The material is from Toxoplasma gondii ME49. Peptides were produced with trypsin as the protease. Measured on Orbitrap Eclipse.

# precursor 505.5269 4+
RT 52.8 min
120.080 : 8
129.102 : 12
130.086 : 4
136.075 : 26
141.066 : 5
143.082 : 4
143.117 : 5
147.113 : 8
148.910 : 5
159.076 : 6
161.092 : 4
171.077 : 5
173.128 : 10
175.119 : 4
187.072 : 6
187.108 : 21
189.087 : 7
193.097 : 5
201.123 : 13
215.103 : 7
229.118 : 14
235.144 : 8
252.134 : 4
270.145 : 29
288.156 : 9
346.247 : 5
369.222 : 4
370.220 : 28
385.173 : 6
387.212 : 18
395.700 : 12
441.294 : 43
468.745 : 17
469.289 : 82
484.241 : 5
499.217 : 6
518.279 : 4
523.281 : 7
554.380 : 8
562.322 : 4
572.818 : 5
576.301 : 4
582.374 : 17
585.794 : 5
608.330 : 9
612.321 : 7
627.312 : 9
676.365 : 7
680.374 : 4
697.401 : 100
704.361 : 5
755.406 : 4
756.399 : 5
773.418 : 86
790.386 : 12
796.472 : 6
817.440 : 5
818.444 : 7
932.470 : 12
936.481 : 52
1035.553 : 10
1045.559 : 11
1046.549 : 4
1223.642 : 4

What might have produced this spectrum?
#1 RGVGVLDVSTVYPNSEAKK (almost certain)

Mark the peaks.
y(1)-H2O+ 129.102
y(1)-NH3+ 130.086
Y immonium 136.075
y(1)+ 147.113
int. ST-CO 161.092
int. ST-H2O 171.077
int. TV-CO 173.128
int. VS 187.108
int. ST 189.087
int. TV 201.123
int. DV 215.103
int. LD 229.118
int. VST-H2O 270.145
int. VST 288.156
y(3)+ 346.247
b(4)+ 370.220
y(7)++ 387.212
a(5)+ 441.294
y(8)++ 468.745
b(5)+ 469.289
int. PNSEA 499.217
y(9)++ 518.279
a(6)+ 554.380
y(5)+ 562.322
b(6)+ 582.374
y(11)++ 612.321
int. PNSEAK 627.312
y(6)+ 676.365
b(7)-NH3+ 680.374
b(7)+ 697.401
y(7)-H2O+ 755.406
y(7)-NH3+ 756.399
y(7)+ 773.418
b(8)+ 796.472
y(8)+ 936.481
y(9)+ 1035.553
y(11)+ 1223.642

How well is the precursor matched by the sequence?
The mass error is -0.6 ppm, as the calculated m/z is 505.5272.

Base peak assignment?
The peak at m/z 697.401 comes from b(7)+, that is, the first 7 residues (RGVGVLD), charge 1+.

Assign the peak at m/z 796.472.
The peak at m/z 796.472 belongs to b(8)+, i.e. the first 8 residues (RGVGVLDV), charge 1+.